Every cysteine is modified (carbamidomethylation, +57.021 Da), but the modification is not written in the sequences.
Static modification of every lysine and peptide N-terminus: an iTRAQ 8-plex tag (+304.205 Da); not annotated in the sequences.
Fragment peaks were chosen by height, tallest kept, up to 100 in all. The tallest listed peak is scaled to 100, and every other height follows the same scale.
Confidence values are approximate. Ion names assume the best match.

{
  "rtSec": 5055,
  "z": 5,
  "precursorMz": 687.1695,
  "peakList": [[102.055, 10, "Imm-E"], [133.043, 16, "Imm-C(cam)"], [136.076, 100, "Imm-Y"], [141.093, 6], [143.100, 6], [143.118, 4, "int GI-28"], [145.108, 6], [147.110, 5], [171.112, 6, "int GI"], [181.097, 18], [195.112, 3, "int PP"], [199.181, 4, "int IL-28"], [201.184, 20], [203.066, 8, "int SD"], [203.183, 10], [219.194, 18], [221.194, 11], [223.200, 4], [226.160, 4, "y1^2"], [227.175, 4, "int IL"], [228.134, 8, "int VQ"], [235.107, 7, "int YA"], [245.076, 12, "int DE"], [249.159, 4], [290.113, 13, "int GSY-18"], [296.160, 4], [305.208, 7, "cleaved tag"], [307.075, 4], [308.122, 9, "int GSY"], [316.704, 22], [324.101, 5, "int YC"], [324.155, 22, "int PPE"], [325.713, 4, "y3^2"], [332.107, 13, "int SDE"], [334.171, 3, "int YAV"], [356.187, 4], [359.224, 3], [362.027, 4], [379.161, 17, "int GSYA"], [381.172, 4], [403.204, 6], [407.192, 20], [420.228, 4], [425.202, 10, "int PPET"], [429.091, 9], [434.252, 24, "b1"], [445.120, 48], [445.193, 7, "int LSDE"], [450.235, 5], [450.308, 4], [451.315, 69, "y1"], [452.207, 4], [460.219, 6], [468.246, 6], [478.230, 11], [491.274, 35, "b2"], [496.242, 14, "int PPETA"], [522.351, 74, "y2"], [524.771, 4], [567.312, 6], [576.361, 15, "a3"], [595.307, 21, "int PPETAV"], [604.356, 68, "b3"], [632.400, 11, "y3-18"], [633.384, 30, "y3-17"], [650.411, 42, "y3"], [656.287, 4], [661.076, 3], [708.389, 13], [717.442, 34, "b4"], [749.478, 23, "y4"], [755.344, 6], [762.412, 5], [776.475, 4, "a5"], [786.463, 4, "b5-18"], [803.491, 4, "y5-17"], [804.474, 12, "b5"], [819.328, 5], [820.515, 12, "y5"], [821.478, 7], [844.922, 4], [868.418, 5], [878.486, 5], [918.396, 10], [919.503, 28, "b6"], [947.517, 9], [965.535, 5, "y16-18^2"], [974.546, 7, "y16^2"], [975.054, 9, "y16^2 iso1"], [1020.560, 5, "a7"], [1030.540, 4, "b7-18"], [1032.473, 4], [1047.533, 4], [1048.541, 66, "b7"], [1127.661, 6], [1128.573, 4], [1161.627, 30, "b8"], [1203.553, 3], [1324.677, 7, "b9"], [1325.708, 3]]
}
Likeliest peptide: EGILSDEIYCPPETAVLLGSYAVQAK - very high
Modified residues: only the fixed ones
Molecular formula: C140[13C]14H247N35[15N]2O48S
Calculated monoisotopic mass: 3430.8155 Da
Error: -1.3 ppm
Explained intensity: 71%
Protein match: Ezrin (Ezr, P31977)
Observed mass: 3430.811 Da
Stretches of unproven order: P11-Y21

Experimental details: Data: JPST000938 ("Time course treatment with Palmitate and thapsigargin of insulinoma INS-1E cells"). Sample: Rattus rattus. Conditions of this sample: material: INS-1E insulinoma cells; strain: INS-1E. For digestion, trypsin was used. Fragmentation by HCD; spectra measured on LTQ Orbitrap Velos.